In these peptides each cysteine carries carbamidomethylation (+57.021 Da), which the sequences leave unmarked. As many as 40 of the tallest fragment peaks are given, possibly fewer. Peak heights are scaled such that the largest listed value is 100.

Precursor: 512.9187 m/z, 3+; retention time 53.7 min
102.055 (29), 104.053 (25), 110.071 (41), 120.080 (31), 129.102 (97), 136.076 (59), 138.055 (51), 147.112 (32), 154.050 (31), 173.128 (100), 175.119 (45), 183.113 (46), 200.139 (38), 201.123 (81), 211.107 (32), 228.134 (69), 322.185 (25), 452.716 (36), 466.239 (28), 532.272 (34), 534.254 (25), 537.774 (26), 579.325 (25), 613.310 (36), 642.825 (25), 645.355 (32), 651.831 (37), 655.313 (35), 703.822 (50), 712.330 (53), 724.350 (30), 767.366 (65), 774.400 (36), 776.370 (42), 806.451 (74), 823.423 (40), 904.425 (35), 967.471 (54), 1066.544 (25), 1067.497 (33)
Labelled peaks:
m/z 175.119: y1 +R
m/z 322.185: y2 +F
m/z 767.366: y6
m/z 904.425: y7 +H
m/z 452.716: y7 2+
m/z 1067.497: y8 +Y
m/z 534.254: y8 2+
m/z 655.313: y10 2+ +LE
m/z 712.330: y11 2+ +N
m/z 228.134: b2 +IN
m/z 703.822: y11-NH3 2+
m/z 211.107: b2-NH3
m/z 200.139: a2
m/z 102.055: imm E
m/z 110.071: imm H
m/z 120.080: imm F
m/z 136.076: imm Y
Suggested sequence: INLEYHTTNEFR
Posterior probability: 99%
Also possible: -
PTMs: none | Formula: C68H101N19O22 | Theoretical neutral mass: 1535.7369 Da | Mass error: -1.7 ppm | Matched intensity: 41% | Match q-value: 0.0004 | Neutral mass: 1535.734 Da | Order not shown by the fragments: L3-E4, T7-E10

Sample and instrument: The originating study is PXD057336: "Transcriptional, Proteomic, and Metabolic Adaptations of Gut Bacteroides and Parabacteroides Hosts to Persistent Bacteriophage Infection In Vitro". Digestion: trypsin. The spectra come from Orbitrap Exploris 480, and fragmentation was by HCD.